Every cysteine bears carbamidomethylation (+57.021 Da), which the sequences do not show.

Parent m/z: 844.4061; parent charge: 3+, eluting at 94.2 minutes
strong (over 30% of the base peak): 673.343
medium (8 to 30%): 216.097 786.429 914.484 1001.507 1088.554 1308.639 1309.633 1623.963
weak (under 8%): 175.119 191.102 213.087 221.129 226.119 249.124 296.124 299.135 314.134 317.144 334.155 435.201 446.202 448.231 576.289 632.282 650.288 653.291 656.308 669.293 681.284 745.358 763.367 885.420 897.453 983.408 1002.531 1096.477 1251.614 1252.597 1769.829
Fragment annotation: y(1) 175.119 | int PD 213.087 | b(2) 216.097 | int TF-CO 221.129 | int PQ 226.119 | int TF 249.124 | int PDT-H2O 296.124 | b(3)-H2O 299.135 | int PDT 314.134 | b(3) 317.144 | int FW 334.155 | int TFW 435.201 | b(4)-H2O 446.202 | y(3) 448.231 | y(4) 576.289 | b(5)-H2O 632.282 | b(5) 650.288 | y(5)-NH3 656.308 | y(5) 673.343 | int PDTFGY 681.284 | b(6)-H2O 745.358 | b(6) 763.367 | y(6) 786.429 | y(7)-NH3 897.453 | y(7) 914.484 | y(8) 1001.507 | y(9) 1088.554 | y(10) 1251.614 | y(11) 1308.639 | y(11) 13C 1309.633
Putative peptide: SQTFWLPDTFGYSSQLPQLCR
ID confidence: 99%
Calculated monoisotopic mass: 2530.1951 Da
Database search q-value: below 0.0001
Residues whose order the peaks leave open: S1-Q2, F4-W5, P7-F10, L19-C20

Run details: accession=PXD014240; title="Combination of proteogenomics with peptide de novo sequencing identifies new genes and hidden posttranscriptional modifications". Organism of origin: Sordaria macrospora. Sample details: strain: R19027 (wild type); genotype: wild type; genome: PRJNA391581; material: mycelium; time: 7 days; medium: BMM liquid medium; method: trypsin digestion, pH 8. Proteins were cut into peptides with trypsin.